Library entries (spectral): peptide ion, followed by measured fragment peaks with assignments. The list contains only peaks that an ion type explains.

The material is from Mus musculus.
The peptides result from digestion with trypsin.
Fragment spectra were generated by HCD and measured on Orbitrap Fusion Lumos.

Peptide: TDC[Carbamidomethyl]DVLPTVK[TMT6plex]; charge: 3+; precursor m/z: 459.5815
(133.043,13.7) = immonium C(cam); (171.113,10.8) = internal-PT-CO; (181.097,5.9) = internal-PT-H2O; (187.108,7.2) = internal-DV-CO; (189.087,9.8) = a2; (199.072,2.5) = b2-H2O; (199.108,5.4) = internal-PT; (215.103,6.4) = internal-DV
(217.082,11.3) = b2; (230.170,30.5) = intact tag; (248.070,4.0) = internal-DC[Carbamidomethyl]-CO; (276.065,43.9) = internal-DC[Carbamidomethyl]; (337.226,2.5) = y4^2; (375.134,16.0) = internal-C[Carbamidomethyl]DV; (376.276,100.0) = y1; (377.113,5.4) = b3
(391.092,19.1) = internal-DC[Carbamidomethyl]D; (474.129,6.4) = b4-H2O; (475.344,55.1) = y2; (492.139,19.0) = b4; (558.381,4.9) = y3-H2O; (563.213,6.2) = a5; (573.198,2.8) = b5-H2O; (576.392,39.6) = y3
(591.208,5.6) = b5; (655.434,12.3) = y4-H2O; (673.444,20.5) = y4
Estimated confidence: secure

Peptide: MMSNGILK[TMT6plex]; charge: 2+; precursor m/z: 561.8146
(172.072,2.3) = internal-NG; (202.082,6.1) = internal-SN; (219.080,2.7) = internal-MS; (230.170,16.6) = intact tag; (235.093,24.2) = a2; (241.093,2.0) = internal-SNG-H2O; (259.104,13.8) = internal-SNG; (263.088,8.1) = b2
(285.156,3.0) = internal-NGI; (332.110,2.1) = b3-H2O; (350.120,3.7) = b3; (372.188,1.7) = internal-SNGI; (376.276,51.2) = y1; (390.144,3.6) = internal-MSNG; (447.137,1.6) = b4-NH3; (489.360,100.0) = y2
(504.158,2.7) = b5-NH3; (521.185,1.9) = b5; (602.444,15.8) = y3; (659.465,29.0) = y4; (756.482,3.6) = y5-NH3; (773.508,12.9) = y5; (842.528,2.0) = y6-H2O; (843.513,10.6) = y6-NH3
(860.540,27.5) = y6; (974.553,1.8) = y7-NH3; (991.580,2.3) = y7
Estimated confidence: secure

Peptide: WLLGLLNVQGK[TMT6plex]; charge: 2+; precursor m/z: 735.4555
(159.092,31.0) = immonium W; (199.180,5.2) = internal-LL-CO; (227.175,6.9) = internal-LL; (228.134,10.6) = internal-LN; (230.170,38.3) = intact tag; (272.176,78.4) = a2; (284.197,27.7) = internal-LLG; (300.171,35.7) = b2
(376.276,26.4) = y1; (397.281,8.0) = internal-LLGL; (433.297,73.2) = y2; (442.281,8.3) = a4; (470.276,16.3) = b4; (543.345,9.9) = y3-H2O; (544.329,21.0) = y3-NH3; (555.365,9.0) = a5
(561.356,100.0) = y3; (583.360,8.9) = b5; (660.424,54.4) = y4; (757.440,14.1) = y5-NH3; (774.466,85.0) = y5; (870.524,6.6) = y6-NH3; (887.550,65.5) = y6; (1000.634,10.7) = y7
(1040.629,7.4) = y8-NH3; (1057.655,41.2) = y8; (1170.739,24.0) = y9
Estimated confidence: secure

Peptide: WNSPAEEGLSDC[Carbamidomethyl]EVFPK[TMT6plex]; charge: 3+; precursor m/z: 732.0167
(120.081,15.2) = immonium F; (133.043,3.0) = immonium C(cam); (159.092,4.6) = immonium W; (169.097,2.1) = internal-PA; (203.066,1.5) = internal-SD; (230.170,11.3) = intact tag; (237.168,14.3) = y2^2; (238.118,1.3) = internal-SPA-H2O
(256.129,1.6) = internal-SPA; (262.086,1.3) = internal-C[Carbamidomethyl]E-CO; (276.065,2.0) = internal-DC[Carbamidomethyl]; (284.103,4.4) = b2-NH3; (290.080,5.7) = internal-C[Carbamidomethyl]E; (298.140,5.0) = internal-PAE; (301.129,3.6) = b2; (310.702,1.6) = y3^2
(363.097,2.4) = internal-SDC[Carbamidomethyl]; (371.135,2.6) = b3-NH3; (376.276,33.4) = y1; (385.172,2.1) = internal-SPAE; (388.161,2.6) = b3; (389.149,2.1) = internal-C[Carbamidomethyl]EV; (405.107,2.2) = internal-DC[Carbamidomethyl]E; (427.182,4.2) = internal-PAEE
(473.328,100.0) = y2; (484.204,2.9) = internal-PAEEG; (492.139,1.6) = internal-SDC[Carbamidomethyl]E; (556.251,1.5) = b5; (597.287,1.6) = y8-NH3^2; (602.386,2.4) = y3-H2O; (620.396,26.5) = y3; (667.281,1.3) = b6-H2O
(668.267,2.2) = b6-NH3; (685.292,1.8) = b6; (719.465,5.2) = y4; (796.324,1.5) = b7-H2O; (797.312,1.6) = b7-NH3; (814.336,2.1) = b7; (848.506,1.6) = y5; (853.346,1.3) = b8-H2O
(854.338,2.5) = b8-NH3; (871.356,2.7) = b8; (966.429,1.3) = b9-H2O; (967.422,2.3) = b9-NH3; (984.440,2.0) = b9; (985.444,2.0) = b9 isotope
Estimated confidence: secure